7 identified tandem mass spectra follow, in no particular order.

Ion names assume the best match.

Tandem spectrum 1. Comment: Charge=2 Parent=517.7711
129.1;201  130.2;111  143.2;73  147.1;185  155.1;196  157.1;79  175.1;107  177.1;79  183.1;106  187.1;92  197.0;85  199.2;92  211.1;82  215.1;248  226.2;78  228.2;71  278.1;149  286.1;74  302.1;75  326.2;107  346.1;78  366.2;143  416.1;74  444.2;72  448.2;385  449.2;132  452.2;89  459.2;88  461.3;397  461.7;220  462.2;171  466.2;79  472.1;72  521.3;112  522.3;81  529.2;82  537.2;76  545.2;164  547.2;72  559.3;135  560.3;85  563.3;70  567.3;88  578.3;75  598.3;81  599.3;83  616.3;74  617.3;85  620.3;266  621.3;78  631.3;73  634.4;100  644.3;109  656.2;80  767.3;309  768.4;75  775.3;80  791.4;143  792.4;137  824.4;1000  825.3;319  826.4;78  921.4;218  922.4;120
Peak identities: 147.1 -> y1, 278.1 -> y2, 563.3 -> y5, 620.3 -> y6, 767.3 -> y7, 824.4 -> y8, 921.4 -> y9, 461.3 -> y9^2+, 211.1 -> b2, 472.1 -> b5, 529.2 -> b6, 129.1 -> y1-H2O, 183.1 -> a2, 444.2 -> a5, 621.3 -> y6 13C, 768.4 -> y7 13C, 825.3 -> y8 13C, 922.4 -> y9 13C
Peptide call: IPGFGGEVMK
Certainty: 0.99

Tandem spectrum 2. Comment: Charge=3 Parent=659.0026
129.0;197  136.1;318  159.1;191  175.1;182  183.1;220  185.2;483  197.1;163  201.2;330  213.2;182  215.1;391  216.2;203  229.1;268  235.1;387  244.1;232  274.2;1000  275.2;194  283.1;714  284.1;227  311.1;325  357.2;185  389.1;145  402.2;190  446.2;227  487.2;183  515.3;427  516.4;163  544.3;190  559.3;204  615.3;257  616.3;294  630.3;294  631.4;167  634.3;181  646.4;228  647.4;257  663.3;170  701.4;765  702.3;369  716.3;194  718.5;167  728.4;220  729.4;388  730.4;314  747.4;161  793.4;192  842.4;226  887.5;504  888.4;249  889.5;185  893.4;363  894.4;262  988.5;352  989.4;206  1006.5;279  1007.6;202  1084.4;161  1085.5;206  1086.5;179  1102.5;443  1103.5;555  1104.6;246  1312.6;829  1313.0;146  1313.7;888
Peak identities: 175.1 -> y1, 274.2 -> y2, 389.1 -> y3, 446.2 -> y4, 559.3 -> y5, 646.4 -> y6, 793.4 -> y7, 1312.6 -> y12, 229.1 -> b2, 663.3 -> b6, 842.4 -> b16-H2O^2+, 201.2 -> a2
Peptide call: LDVTPHPFTSSFSIGDVR
Certainty: 0.99

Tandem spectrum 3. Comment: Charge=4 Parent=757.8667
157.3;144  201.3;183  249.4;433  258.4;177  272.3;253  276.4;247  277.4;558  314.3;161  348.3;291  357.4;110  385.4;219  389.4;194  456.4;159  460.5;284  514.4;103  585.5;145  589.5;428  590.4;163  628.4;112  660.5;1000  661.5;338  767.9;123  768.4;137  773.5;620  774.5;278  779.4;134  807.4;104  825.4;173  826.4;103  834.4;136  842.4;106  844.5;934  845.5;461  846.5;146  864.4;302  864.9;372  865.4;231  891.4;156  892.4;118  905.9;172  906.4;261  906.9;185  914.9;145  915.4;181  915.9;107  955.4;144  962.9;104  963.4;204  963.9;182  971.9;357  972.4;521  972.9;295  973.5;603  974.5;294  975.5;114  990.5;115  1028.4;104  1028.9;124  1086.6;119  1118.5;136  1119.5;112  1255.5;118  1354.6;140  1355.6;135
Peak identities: 276.4 -> y2, 389.4 -> y3, 460.5 -> y4, 589.5 -> y5, 660.5 -> y6, 773.5 -> y7, 844.5 -> y8, 973.5 -> y9, 277.4 -> b2, 348.3 -> b3, 891.4 -> b7, 990.5 -> b8, 628.4 -> b10^2+, 807.4 -> b14^2+, 864.4 -> b15^2+, 914.9 -> b16^2+, 972.4 -> b17^2+, 1028.9 -> b18^2+, 249.4 -> a2, 590.4 -> y5 13C, 661.5 -> y6 13C, 774.5 -> y7 13C, 845.5 -> y8 13C, 974.5 -> y9 13C
Peptide call: FEAYGWHVQHVSDGNTNLEAIAEAIEK
Certainty: 0.99

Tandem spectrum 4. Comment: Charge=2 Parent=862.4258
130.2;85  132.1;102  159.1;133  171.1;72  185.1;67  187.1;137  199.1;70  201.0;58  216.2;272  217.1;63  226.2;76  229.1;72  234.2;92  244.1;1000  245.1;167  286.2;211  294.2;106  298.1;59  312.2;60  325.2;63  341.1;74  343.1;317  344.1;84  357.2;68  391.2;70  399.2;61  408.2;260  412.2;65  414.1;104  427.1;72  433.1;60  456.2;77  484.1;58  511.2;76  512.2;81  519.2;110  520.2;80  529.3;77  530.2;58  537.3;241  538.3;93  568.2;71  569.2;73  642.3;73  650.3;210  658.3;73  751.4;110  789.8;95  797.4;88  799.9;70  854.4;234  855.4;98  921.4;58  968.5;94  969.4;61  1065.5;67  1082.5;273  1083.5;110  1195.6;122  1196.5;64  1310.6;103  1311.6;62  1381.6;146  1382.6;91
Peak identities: 294.2 -> y2, 408.2 -> y3, 537.3 -> y4, 650.3 -> y5, 797.4 -> y6, 854.4 -> y7, 968.5 -> y8, 1082.5 -> y9, 1195.6 -> y10, 1310.6 -> y11, 1381.6 -> y12, 244.1 -> b2, 343.1 -> b3, 414.1 -> b4, 529.3 -> b5, 642.3 -> b6, 391.2 -> y3-NH3, 519.2 -> y4-H2O, 1065.5 -> y9-NH3, 226.2 -> b2-H2O, 325.2 -> b3-H2O, 511.2 -> b5-H2O, 512.2 -> b5-NH3, 216.2 -> a2, 159.1 -> W immonium, 538.3 -> y4 13C, 855.4 -> y7 13C, 969.4 -> y8 13C, 1083.5 -> y9 13C, 1196.5 -> y10 13C, 1311.6 -> y11 13C, 1382.6 -> y12 13C
Peptide call: GWVADINNGFLENFK
Certainty: 0.99

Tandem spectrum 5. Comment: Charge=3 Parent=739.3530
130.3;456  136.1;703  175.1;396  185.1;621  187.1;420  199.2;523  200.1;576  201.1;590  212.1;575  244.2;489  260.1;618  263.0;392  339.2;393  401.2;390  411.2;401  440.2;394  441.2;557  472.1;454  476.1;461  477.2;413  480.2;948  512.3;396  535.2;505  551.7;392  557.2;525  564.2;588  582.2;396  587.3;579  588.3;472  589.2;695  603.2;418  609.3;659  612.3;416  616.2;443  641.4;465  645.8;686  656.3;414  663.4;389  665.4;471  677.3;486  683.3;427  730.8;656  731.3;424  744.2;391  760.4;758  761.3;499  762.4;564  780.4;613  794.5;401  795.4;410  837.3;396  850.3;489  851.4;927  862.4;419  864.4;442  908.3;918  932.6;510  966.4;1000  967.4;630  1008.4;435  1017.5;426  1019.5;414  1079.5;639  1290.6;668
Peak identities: 260.1 -> y2, 480.2 -> y4, 609.3 -> y5, 851.4 -> y7, 966.4 -> y8, 1079.5 -> y9, 1290.6 -> y11, 645.8 -> y11^2+, 476.1 -> b5, 512.3 -> b10^2+, 683.3 -> b13^2+, 908.3 -> b9-H2O, 244.2 -> a3, 136.1 -> Y immonium, 967.4 -> y8 13C
Peptide call: LGTM(ox)GEYGTPNIDIEEGYIK
Certainty: 0.90

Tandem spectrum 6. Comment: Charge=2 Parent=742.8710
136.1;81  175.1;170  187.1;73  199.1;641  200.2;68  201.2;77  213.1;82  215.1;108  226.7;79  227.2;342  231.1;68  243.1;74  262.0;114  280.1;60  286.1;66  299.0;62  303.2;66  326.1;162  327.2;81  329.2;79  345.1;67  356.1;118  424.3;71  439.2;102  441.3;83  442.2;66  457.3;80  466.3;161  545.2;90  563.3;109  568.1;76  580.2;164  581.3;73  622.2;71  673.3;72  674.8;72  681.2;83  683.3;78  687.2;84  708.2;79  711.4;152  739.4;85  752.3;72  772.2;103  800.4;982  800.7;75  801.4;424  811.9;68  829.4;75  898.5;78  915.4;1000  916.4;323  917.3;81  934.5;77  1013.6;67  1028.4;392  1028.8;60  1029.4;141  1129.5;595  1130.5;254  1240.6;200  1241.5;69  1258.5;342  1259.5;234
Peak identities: 175.1 -> y1, 303.2 -> y3, 466.3 -> y4, 580.2 -> y5, 800.4 -> y7, 915.4 -> y8, 1028.4 -> y9, 1129.5 -> y10, 1258.5 -> y11, 227.2 -> b2, 356.1 -> b3, 457.3 -> b4, 286.1 -> y3-NH3, 563.3 -> y5-NH3, 898.5 -> y8-NH3, 1240.6 -> y11-H2O, 439.2 -> b4-H2O, 199.1 -> a2, 136.1 -> Y immonium, 581.3 -> y5 13C, 916.4 -> y8 13C, 1130.5 -> y10 13C, 1259.5 -> y11 13C
Peptide call: LLETLDGYNYGAR
Certainty: 0.99

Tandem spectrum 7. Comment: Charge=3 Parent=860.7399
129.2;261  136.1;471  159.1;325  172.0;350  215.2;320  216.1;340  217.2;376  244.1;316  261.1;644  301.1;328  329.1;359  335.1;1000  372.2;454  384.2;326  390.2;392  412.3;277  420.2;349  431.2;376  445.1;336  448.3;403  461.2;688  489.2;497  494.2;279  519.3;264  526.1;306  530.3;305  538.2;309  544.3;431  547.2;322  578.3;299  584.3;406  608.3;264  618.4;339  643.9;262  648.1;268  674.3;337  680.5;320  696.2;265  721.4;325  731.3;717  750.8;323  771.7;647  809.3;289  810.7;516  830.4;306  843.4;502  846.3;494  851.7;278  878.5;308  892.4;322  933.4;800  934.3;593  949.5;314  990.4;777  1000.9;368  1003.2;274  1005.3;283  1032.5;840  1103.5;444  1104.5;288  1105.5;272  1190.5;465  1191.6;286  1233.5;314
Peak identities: 261.1 -> y2, 390.2 -> y3, 489.2 -> y4, 618.4 -> y5, 731.3 -> y6, 846.3 -> y7, 933.4 -> y8, 1032.5 -> y9, 1103.5 -> y10, 1190.5 -> y11, 172.0 -> b2, 335.1 -> b3, 448.3 -> b4, 547.2 -> b5, 696.2 -> b12^2+, 519.3 -> a5, 136.1 -> Y immonium, 159.1 -> W immonium, 934.3 -> y8 13C, 1191.6 -> y11 13C
Peptide call: GNYLVNWC(cam)PASQSAVSDLEVENK
Certainty: 0.99

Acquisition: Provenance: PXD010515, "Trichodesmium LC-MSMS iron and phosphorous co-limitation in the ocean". The sample was obtained from Trichodesmium erythraeum IMS101. Digestion of the proteins employed trypsin. MS instrument: Orbitrap Fusion. The fragment scans are low resolution (about ±0.5 m/z).